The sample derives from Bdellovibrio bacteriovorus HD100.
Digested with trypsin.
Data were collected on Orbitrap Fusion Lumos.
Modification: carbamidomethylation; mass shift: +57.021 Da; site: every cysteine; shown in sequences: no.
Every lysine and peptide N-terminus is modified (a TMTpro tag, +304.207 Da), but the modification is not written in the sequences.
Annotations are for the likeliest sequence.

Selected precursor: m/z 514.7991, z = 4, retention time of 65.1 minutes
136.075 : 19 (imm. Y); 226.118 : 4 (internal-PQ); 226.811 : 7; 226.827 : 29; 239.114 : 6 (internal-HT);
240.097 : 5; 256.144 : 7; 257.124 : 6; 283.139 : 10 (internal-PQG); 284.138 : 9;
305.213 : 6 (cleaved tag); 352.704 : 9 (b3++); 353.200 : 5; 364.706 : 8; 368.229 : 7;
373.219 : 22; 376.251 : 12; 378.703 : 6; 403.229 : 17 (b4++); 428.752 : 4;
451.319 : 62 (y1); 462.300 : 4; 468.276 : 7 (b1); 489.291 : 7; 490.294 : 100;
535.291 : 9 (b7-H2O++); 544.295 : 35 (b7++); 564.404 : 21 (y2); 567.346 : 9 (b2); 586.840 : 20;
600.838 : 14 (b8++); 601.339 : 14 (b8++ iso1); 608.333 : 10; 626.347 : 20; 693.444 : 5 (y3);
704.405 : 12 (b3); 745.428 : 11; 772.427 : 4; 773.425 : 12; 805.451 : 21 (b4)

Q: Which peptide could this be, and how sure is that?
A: YVHTPQGIYELK
How sure: confident